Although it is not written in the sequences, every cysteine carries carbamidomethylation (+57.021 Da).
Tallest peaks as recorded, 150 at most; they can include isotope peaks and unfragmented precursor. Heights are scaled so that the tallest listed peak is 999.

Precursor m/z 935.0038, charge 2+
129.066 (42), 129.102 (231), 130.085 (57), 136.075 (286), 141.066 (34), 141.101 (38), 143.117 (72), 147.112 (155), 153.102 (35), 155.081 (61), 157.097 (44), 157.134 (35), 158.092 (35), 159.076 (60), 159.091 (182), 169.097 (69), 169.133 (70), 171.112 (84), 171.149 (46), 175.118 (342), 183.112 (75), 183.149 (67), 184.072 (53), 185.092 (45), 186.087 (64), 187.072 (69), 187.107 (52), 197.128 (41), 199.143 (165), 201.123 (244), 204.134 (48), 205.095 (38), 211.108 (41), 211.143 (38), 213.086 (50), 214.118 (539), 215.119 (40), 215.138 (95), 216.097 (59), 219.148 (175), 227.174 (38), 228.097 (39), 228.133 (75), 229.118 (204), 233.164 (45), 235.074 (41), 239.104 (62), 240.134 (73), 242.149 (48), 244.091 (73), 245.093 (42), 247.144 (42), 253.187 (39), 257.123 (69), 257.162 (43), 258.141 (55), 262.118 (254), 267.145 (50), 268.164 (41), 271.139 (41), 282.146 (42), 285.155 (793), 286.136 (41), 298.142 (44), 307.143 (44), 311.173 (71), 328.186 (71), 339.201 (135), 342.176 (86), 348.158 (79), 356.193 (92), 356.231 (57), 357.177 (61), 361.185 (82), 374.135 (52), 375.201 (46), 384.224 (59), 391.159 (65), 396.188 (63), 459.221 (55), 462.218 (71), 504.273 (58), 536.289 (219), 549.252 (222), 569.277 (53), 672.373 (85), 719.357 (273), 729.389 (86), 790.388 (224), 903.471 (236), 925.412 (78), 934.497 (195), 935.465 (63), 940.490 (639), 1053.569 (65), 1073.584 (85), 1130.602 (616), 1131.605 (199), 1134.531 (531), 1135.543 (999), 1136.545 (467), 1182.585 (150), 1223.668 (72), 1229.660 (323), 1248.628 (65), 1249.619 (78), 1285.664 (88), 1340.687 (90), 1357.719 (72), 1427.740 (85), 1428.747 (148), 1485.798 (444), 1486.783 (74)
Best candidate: VNAVGAQVGGLLAGLSAEDK [0.99]
Mods: none
Calculated monoisotopic mass: 1868.0003 Da
Precursor mass error: -3.9 ppm
Matched intensity: 37%
Cleavages seen: 14 of 19
Protein's organism: Phaeocystis antarctica
Neutral mass: 1867.993 Da
Residues the ladder does not order: V1-N2, G10-L11, G14-L15, A17-D19
Peak assignments: {"129.10": "y1-H2O", "130.09": "y1-NH3", "147.11": "y1", "214.12": "b2", "215.12": "b2 13C", "228.13": "AVG internal", "242.15": "LAG internal", "257.12": "GAQ internal", "257.16": "a3", "267.15": "b3-H2O", "285.16": "b3", "342.18": "NAVG internal", "356.19": "VGAQ internal", "356.23": "a4", "384.22": "b4", "462.22": "y4", "549.25": "y5", "719.36": "y7", "790.39": "y8", "903.47": "y9", "1073.58": "y11", "1130.60": "y12", "1131.61": "y12 13C", "1229.66": "y13", "1340.69": "y14-NH3", "1357.72": "y14", "1428.75": "y15", "1485.80": "y16"}

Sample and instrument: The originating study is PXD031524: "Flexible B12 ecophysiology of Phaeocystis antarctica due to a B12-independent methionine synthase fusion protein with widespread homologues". The analysed material came from Phaeocystis antarctica. The proteins were cleaved with trypsin. Spectra from Q Exactive.